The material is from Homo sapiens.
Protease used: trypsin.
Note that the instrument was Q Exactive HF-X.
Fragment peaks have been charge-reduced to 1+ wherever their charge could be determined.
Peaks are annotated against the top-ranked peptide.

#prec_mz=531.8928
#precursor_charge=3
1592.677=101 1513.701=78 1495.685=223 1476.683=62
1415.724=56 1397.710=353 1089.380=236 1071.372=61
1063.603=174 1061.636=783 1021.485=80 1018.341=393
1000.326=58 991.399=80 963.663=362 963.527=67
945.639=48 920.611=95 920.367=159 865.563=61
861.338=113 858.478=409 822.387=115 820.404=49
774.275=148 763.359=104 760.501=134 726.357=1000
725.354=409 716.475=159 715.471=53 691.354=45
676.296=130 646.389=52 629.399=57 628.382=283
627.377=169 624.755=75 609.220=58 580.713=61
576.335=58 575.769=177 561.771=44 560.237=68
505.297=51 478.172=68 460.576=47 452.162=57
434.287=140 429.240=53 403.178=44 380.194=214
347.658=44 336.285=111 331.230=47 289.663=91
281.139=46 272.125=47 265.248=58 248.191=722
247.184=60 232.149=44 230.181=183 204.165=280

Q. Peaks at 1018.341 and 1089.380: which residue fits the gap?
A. The two peaks differ by 71.039; this matches alanine (A), residue mass 71.037.

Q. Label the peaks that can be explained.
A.
248.191 y2
505.297 y5
576.335 y6
691.354 y7
820.404 y8
774.275 b5
452.162 b6++
1018.341 b7
1089.380 b8
580.713 b9++
609.220 b10++
230.181 y2-H2O
281.139 b4-H3PO4++
676.296 b5-H3PO4
403.178 b6-H3PO4++
920.367 b7-H3PO4
1000.326 b7-H2O
991.399 b8-H3PO4
1071.372 b8-H2O
560.237 b10-H3PO4++
624.755 b11-H3PO4++

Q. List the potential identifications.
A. R(+6)R(+6)S(ph)S(ph)DEDAAGEPK(+4)
How sure: high